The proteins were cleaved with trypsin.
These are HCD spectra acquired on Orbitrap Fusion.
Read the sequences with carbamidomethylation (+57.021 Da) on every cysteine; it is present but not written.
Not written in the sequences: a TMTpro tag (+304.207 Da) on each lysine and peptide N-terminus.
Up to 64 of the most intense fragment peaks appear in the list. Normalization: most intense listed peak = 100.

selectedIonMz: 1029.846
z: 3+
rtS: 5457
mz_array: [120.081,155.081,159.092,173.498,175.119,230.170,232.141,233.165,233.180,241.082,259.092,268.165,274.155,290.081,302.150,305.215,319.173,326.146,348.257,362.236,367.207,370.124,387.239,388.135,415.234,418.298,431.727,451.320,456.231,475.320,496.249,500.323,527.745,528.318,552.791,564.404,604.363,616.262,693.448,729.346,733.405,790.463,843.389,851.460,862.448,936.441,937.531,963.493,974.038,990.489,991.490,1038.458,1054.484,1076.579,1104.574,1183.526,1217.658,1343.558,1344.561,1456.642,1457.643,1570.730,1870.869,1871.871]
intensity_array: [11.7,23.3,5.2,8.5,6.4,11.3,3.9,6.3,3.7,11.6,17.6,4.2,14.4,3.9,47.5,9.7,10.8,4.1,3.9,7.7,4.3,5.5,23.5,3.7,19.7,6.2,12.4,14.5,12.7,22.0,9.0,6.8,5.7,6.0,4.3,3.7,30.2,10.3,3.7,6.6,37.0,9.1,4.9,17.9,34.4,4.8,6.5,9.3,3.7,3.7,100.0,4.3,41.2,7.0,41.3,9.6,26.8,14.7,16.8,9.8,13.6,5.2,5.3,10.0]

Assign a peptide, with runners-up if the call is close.
GIEEEEILPGFILCEPNNLCHSGR
Confidence: 0.99

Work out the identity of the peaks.
immonium F	120.08
PG internal	155.08
y1	175.12
y2	232.14
EE-H2O internal	241.08
EE internal	259.09
LPG internal	268.17
CE internal	290.08
PGF internal	302.15
tag ion	305.22
y3	319.17
PNN internal	326.15
b1	362.24
EEE-H2O internal	370.12
EEE internal	388.14
LPGF internal	415.23
y4	456.23
b2	475.32
y9++	527.75
PGFIL internal	528.32
b3	604.36
y5	616.26
y6	729.35
b4	733.41
y7	843.39
b5	862.45
a6	963.49
b6	991.49
y9	1054.48
a7	1076.58
b7	1104.57
y10	1183.53
b8	1217.66
y11	1343.56
y11 M+1	1344.56
y12	1456.64
y12 M+1	1457.64
y16	1870.87
y16 M+1	1871.87

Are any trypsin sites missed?
There are none.